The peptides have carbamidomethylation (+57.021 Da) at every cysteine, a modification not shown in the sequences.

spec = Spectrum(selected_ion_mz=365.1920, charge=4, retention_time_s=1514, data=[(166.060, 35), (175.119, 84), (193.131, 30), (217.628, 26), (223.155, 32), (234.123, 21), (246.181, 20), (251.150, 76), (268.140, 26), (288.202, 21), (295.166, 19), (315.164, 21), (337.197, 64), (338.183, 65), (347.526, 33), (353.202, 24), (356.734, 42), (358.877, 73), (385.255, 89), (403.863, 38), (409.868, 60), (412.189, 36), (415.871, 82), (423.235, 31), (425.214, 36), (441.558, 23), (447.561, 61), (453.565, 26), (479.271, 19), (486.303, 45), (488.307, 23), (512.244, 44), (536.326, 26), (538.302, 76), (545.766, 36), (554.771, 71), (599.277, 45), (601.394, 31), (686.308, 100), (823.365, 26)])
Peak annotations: 175.119 -> y1, 338.183 -> y2, 425.214 -> y3, 512.244 -> y4, 599.277 -> y5, 686.308 -> y6, 823.365 -> y7, 412.189 -> y7++, 554.771 -> y10++, 415.871 -> y11+++, 453.565 -> y12+++, 545.766 -> y10-H2O++, 423.235 -> internal LHTA
Assignment: VLHTALHSSSSYR
Chance of being right: 0.99
PTMs: none; Chemical formula: C63H100N20O20; Theoretical neutral mass: 1456.7423 Da; Mass error: -2.3 ppm; Explained intensity: 39%; Cleavages seen: 10 of 12; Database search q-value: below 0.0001; From protein: Ubiquitin-like protein 7 (Ubl7, G3HEH6); Species: Cricetulus griseus; Neutral mass: 1456.739 Da; Order not shown by the fragments: T4-L6

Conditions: Species sampled: Cricetulus griseus. Sample conditions: strain: CHO-K1 (monoclonal antibody producing); material: cells; medium: SFM-II; treatment: 37 °C (no shift). The proteins had been digested by trypsin. Instrument: Orbitrap Eclipse (fragmentation by HCD).